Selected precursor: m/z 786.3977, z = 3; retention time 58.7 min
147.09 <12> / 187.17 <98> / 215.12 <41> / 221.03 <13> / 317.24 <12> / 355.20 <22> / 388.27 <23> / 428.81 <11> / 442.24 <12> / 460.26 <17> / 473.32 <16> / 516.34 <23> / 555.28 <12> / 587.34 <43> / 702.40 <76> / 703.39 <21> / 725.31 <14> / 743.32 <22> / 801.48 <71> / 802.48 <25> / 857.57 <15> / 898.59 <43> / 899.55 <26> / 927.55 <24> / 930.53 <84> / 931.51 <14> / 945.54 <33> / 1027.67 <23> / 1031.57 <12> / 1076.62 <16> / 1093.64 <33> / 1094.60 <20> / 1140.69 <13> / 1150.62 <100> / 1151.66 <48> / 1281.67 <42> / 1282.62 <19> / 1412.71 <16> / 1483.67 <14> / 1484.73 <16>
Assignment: TISAISSTLAMMGYEVDAQAGLK
Confidence in the match: confident, 98%
Molecular formula: C101H169N25O35S2 | Calculated monoisotopic mass: 2356.1654 Da | Precursor mass error: +2.5 ppm | Cleavages seen: 14 of 22 | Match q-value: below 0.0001 | Protein: Serine--pyruvate transaminase (Nmar_1731, A9A2V0) | Residues whose order the peaks leave open: T1-I2, S3-L9, G21-L22
Explained peaks:
147.09 <12> [y1] / 187.17 <98> [a2] / 215.12 <41> [b2] / 221.03 <13> [?] / 317.24 <12> [y3] / 355.20 <22> [b4-H2O] / 388.27 <23> [y4] / 428.81 <11> [?] / 442.24 <12> [?] / 460.26 <17> [?] / 473.32 <16> [b10++] / 516.34 <23> [y5] / 555.28 <12> [b6-H2O] / 587.34 <43> [y6] / 702.40 <76> [y7] / 703.39 <21> [y7 isotope] / 725.31 <14> [?] / 743.32 <22> [b8-H2O] / 801.48 <71> [y8] / 802.48 <25> [y8 isotope] / 857.57 <15> [?] / 898.59 <43> [?] / 899.55 <26> [?] / 927.55 <24> [b10-H2O or y18-H2O++] / 930.53 <84> [y9] / 931.51 <14> [y9 isotope] / 945.54 <33> [b10] / 1027.67 <23> [?] / 1031.57 <12> [?] / 1076.62 <16> [b11] / 1093.64 <33> [y10] / 1094.60 <20> [y10 isotope] / 1140.69 <13> [?] / 1150.62 <100> [y11] / 1151.66 <48> [y11 isotope] / 1281.67 <42> [y12] / 1282.62 <19> [y12 isotope] / 1412.71 <16> [y13] / 1483.67 <14> [y14] / 1484.73 <16> [?]

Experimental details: The sample under study is from Nitrosopumilus maritimus SCM1. Recorded for this sample: strain: SCM1; material: whole cells; medium: trace metal clean medium with 1 mM ammonia. Protease: trypsin. The instrument was Orbitrap Fusion. Fragment tolerance: 0.5 m/z.